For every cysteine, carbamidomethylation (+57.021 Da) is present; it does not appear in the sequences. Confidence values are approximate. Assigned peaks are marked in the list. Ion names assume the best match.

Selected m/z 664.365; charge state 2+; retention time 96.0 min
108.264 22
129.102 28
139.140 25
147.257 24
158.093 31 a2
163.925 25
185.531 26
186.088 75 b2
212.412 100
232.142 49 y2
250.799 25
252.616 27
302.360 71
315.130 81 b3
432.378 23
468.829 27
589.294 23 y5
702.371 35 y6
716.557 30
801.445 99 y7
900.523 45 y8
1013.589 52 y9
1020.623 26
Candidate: NAELVVLLEDGR
Est. probability: 0.99
Backbone bonds with an ion: 7 of 11
Species: Saccharomyces cerevisiae
Observed mass: 1326.715 Da

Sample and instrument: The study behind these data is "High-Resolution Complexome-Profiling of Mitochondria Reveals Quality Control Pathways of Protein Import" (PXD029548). The sample was obtained from Saccharomyces cerevisiae. Sample conditions: material: isolated mitochondria; extract: digitonin-solubilised protein complexes, blue native gel slice; fraction: gel slice 113. The digestion used trypsin. Mass spectrometer used: Orbitrap Exploris 480.